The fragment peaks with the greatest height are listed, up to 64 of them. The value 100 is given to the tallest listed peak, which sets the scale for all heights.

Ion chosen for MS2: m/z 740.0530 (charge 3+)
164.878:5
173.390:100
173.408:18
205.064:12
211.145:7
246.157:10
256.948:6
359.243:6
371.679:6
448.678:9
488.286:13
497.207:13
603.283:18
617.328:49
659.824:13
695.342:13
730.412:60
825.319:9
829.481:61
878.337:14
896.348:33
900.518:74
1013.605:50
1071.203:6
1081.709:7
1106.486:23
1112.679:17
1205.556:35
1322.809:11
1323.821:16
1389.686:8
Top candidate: GM[+15.9949]VDDGYAAPLVIAVIEELAR
Conf.: 99%
Not ruled out: none
Mods: oxidation on M2; Error: +0.9 ppm; Intensity explained: 70%; Protein match: Peptidase M20 dimerisation domain-containing protein (FEAC_27960, A0A0D8FQP2); Taxon: Ferrimicrobium acidiphilum; Residues whose order the peaks leave open: G1-M2, V3-A8, P10-L11, A20-R21
Fragment ions: 205.064 (b2); 211.145 (int PL); 246.157 (y2); 359.243 (y3); 488.286 (y4); 617.328 (y5); 730.412 (y6); 825.319 (b8); 829.481 (y7); 878.337 (b9-H2O); 896.348 (b9); 900.518 (y8); 1013.605 (y9); 1106.486 (b11); 1112.679 (y10); 1205.556 (b12); 1322.809 (y12); 1323.821 (y12 iso1); 1389.686 (b14)

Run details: Source organism: Ferrimicrobium acidiphilum DSM 19497. The sample: run type: fraction series; strain: DSM 19497; material: cells; fraction: basic reverse phase fraction 02. The protein sample was treated with trypsin for digestion. Fragmentation: HCD; instrument: Orbitrap Fusion.